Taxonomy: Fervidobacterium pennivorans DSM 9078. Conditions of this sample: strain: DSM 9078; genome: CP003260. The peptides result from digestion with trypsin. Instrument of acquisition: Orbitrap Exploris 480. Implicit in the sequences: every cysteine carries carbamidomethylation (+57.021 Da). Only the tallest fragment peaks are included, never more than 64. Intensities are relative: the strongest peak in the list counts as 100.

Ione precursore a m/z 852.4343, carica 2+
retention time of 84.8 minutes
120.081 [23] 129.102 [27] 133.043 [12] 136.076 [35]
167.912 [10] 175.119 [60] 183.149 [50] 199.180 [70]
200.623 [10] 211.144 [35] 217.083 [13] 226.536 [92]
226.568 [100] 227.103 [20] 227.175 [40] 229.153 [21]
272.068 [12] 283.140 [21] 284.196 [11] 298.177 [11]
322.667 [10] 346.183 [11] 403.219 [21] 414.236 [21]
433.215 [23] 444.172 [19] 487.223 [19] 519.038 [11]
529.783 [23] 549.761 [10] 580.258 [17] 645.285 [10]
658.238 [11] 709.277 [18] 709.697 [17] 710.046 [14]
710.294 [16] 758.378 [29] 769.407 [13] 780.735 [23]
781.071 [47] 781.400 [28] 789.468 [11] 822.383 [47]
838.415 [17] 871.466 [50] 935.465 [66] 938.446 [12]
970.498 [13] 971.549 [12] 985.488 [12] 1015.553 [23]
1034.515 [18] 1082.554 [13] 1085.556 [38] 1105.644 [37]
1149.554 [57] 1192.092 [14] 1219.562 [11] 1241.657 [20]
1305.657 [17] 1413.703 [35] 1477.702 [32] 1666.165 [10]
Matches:
1. LLGDGVDVLLEM(+15.99)SGNR (prob. 99%)
Modified residues: oxidation on M12
Calculated mass: 1702.8560 Da
Explained intensity: 38%
Bonds covered: 11 of 15
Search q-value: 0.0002
Organism: Fervidobacterium pennivorans
Stretches of unproven order: G5-V6, L10-E11, G14-N15
Assignments:
120.081 [23][?] 129.102 [27][?] 133.043 [12][?] 136.076 [35][?]
167.912 [10][?] 175.119 [60][y1] 183.149 [50][?] 199.180 [70][a2]
200.623 [10][?] 211.144 [35][?] 217.083 [13][?] 226.536 [92][?]
226.568 [100][?] 227.103 [20][?] 227.175 [40][b2] 229.153 [21][?]
272.068 [12][?] 283.140 [21][?] 284.196 [11][b3] 298.177 [11][?]
322.667 [10][?] 346.183 [11][y3] 403.219 [21][?] 414.236 [21][?]
433.215 [23][y4] 444.172 [19][?] 487.223 [19][?] 519.038 [11][?]
529.783 [23][?] 549.761 [10][?] 580.258 [17][y5] 645.285 [10][?]
658.238 [11][?] 709.277 [18][?] 709.697 [17][?] 710.046 [14][?]
710.294 [16][?] 758.378 [29][y7-CH4SO] 769.407 [13][b8] 780.735 [23][?]
781.071 [47][?] 781.400 [28][?] 789.468 [11][?] 822.383 [47][y7]
838.415 [17][?] 871.466 [50][y8-CH4SO] 935.465 [66][y8] 938.446 [12][?]
970.498 [13][?] 971.549 [12][?] 985.488 [12][?] 1015.553 [23][?]
1034.515 [18][y9] 1082.554 [13][?] 1085.556 [38][y10-CH4SO] 1105.644 [37][?]
1149.554 [57][y10] 1192.092 [14][?] 1219.562 [11][?] 1241.657 [20][?]
1305.657 [17][y12] 1413.703 [35][y14-CH4SO] 1477.702 [32][y14] 1666.165 [10][?]